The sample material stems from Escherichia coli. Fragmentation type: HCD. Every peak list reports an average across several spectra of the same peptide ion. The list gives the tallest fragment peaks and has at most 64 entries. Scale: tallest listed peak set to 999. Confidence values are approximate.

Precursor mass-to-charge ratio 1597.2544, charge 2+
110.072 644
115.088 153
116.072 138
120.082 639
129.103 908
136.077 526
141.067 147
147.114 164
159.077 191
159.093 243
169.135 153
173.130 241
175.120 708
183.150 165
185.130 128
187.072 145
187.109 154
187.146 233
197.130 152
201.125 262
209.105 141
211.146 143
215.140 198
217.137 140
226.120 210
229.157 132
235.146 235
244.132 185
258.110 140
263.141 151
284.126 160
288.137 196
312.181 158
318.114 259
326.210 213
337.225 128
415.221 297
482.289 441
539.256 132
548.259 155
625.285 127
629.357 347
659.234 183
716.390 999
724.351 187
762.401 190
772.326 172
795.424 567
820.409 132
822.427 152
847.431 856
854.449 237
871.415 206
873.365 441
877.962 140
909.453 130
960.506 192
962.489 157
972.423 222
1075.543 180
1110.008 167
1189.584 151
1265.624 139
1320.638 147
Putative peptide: ADMVAHVFHSVASKYDVM(ox)NDLMSFGIHR 0.98
Theoretical neutral mass: 3192.4943 Da; Explained intensity: 45%; Source protein: Ubiquinone/menaquinone biosynthesis C-methyltransferase UbiE (ubiE, P0A887); Residues: 22-49; Residues the ladder does not order: A1-D2, V4-H6, H9-A12, S13-M18, G25-I26
Marked peaks: 175.120 -> y1 | 312.181 -> y2 | 482.289 -> y4 | 629.357 -> y5 | 716.390 -> y6 | 847.431 -> y7 | 960.506 -> y8 | 1075.543 -> y9 | 1189.584 -> y10 | 187.072 -> b2 | 318.114 -> b3 | 625.285 -> b6 | 724.351 -> b7 | 871.415 -> b8 | 1265.624 -> b12 | 159.077 -> a2 | 187.109 -> internal SV | 209.105 -> internal AH | 110.072 -> immonium H | 120.082 -> immonium F | 136.077 -> immonium Y